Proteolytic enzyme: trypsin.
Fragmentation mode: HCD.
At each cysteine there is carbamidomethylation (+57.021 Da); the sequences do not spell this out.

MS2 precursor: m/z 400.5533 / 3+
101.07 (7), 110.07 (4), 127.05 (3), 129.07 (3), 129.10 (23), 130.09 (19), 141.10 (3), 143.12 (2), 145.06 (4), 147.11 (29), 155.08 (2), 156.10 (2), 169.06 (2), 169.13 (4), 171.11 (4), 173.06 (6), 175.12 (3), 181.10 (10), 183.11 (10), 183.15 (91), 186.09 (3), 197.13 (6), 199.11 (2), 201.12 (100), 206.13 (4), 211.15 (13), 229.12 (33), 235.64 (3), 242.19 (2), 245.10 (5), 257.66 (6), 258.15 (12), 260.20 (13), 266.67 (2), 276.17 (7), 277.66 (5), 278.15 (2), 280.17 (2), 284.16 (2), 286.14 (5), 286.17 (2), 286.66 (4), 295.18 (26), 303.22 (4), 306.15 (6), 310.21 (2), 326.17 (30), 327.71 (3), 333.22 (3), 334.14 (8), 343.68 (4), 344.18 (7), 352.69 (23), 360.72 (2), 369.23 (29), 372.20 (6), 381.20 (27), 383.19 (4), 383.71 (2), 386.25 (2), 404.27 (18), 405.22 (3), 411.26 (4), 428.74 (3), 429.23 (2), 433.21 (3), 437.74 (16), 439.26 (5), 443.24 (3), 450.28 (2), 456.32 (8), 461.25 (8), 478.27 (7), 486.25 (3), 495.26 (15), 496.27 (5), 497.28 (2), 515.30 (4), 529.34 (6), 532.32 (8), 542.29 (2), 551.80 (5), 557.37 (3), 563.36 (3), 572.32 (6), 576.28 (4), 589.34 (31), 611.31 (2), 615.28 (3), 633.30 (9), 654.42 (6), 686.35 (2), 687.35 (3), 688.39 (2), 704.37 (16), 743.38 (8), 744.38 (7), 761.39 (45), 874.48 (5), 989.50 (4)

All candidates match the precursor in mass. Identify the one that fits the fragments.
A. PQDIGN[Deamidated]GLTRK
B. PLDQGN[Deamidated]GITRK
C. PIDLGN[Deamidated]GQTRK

Answer: C
Compare the matched b and y ions: 4 for A, 10 for B and 21 for C.

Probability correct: 0.99
Fragment matches:
Q immonium 101.07
y1-H2O 129.10
y1-NH3 130.09
int(LG-CO) 143.12
int(GN[Deamidated]-CO) 145.06
y1 147.11
int(LG) 171.11
int(GN[Deamidated]) 173.06
a2 183.15
int(GQ) 186.09
int(ID-CO) 201.12
b2 211.15
int(ID) 229.12
y4-H2O(2+) 257.66
y4-NH3(2+) 258.15
y4(2+) 266.67
int(DLG) 286.14
y5-H2O(2+) 286.17
y5-NH3(2+) 286.66
y5(2+) 295.18
y2 303.22
b3 326.17
y6-H2O(2+) 343.68
y6-NH3(2+) 344.18
y6(2+) 352.69
y7-H2O(2+) 372.20
y7(2+) 381.20
y3-H2O 386.25
y3 404.27
a4 411.26
y8-H2O(2+) 428.74
y8-NH3(2+) 429.23
y8(2+) 437.74
b4 439.26
int(GQTR) 443.24
b5-H2O 478.27
y9-H2O(2+) 486.25
y9(2+) 495.26
b5 496.27
y4-NH3 515.30
y4 532.32
y10(2+) 551.80
y5-NH3 572.32
y5 589.34
b6 611.31
y6-NH3 687.35
y6 704.37
y7-H2O 743.38
y7 761.39
y8 874.48
y9 989.50